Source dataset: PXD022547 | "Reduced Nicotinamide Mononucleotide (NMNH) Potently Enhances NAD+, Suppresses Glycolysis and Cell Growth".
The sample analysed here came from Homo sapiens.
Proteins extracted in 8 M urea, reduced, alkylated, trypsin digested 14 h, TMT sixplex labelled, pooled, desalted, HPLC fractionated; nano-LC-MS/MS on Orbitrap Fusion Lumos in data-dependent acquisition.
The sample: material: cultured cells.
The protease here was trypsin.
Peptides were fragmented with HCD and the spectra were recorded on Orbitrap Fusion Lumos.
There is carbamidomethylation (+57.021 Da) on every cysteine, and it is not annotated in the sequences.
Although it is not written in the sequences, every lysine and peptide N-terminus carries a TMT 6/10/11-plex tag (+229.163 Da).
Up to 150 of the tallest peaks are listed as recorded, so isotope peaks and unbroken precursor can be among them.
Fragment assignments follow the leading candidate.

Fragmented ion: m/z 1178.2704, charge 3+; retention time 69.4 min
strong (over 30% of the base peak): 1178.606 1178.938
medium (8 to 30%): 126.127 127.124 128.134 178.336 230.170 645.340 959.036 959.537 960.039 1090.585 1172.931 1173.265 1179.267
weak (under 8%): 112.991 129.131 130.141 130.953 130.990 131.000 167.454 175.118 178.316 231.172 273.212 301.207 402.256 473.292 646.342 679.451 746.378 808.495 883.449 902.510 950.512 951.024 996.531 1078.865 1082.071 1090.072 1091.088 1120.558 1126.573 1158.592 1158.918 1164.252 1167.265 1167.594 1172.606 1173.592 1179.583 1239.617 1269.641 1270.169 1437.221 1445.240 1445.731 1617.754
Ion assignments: [(175.12, "y1 +R"), (679.45, "y3 +FK"), (808.50, "y4 +E"), (959.04, "y13++"), (1090.07, "y15++ +FD"), (301.21, "b1 +A"), (402.26, "b2 +T"), (473.29, "b3 +A"), (645.34, "b5 +GD"), (746.38, "b6 +T"), (883.45, "b7 +H"), (996.53, "b8 +L"), (1239.62, "b11 +GGE"), (950.51, "y13-NH3++"), (273.21, "a1"), (1172.61, "precursor-NH3+++"), (230.17, "intact tag"), (126.13, "reporter"), (127.12, "reporter"), (128.13, "reporter"), (129.13, "reporter"), (130.14, "reporter"), (231.17, "intact tag iso1"), (646.34, "b5 iso1"), (959.54, "y13++ iso1"), (960.04, "y13++ iso2"), (1172.93, "precursor-NH3+++ iso1"), (1173.27, "precursor-NH3+++ iso2"), (1173.59, "precursor-NH3+++ iso3")]
Candidates, best first:
* ATAGDTHLGGEDFDNRLVNHFVEEFKR: firm
Modified residues: only the fixed ones
Precursor error: -0.2 ppm
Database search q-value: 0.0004
Protein match: Heat shock 70 kDa protein 1A (HSPA1A, P0DMV8)
Protein positions: 221-247
Protein's organism: Homo sapiens
Neutral mass: 3531.789 Da